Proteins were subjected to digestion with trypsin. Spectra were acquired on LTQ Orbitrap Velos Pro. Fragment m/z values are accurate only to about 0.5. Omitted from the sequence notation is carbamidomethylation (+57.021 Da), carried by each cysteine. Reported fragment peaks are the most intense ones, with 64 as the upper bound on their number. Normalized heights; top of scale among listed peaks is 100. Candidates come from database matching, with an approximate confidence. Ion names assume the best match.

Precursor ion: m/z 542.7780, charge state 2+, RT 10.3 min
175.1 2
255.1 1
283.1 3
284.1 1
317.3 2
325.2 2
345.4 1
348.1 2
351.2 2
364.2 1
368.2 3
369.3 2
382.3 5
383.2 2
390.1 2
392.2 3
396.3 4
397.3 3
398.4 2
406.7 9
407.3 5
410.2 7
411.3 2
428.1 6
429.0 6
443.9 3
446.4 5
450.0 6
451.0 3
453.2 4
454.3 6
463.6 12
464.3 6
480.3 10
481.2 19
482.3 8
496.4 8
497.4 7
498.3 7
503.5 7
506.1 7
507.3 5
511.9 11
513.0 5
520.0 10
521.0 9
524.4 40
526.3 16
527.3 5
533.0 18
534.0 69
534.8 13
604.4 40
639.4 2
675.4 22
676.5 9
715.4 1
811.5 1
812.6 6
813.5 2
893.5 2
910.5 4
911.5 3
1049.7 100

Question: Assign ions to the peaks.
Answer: 175.1 y1, 345.4 y3, 446.4 y4, 604.4 y6, 675.4 y7, 463.6 y9²⁺, 410.2 b4, 481.2 b5, 910.5 b10, 255.1 b3-H2O, 392.2 b4-H2O, 464.3 b5-NH3, 382.3 a4, 453.2 a5, 406.7 y8²⁺ or b9²⁺, 534.0 prec-H2O²⁺, 411.3 b4+i, 482.3 b5+i, 676.5 y7+i

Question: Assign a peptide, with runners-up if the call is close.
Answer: GTNHAGTTAVR (confidence 99%)

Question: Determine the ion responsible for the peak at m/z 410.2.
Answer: At m/z 410.2 the ion is b4, which denotes the first 4 residues (GTNH), charge 1+.

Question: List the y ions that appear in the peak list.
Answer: y1, y3, y4, y6, y7 and y9.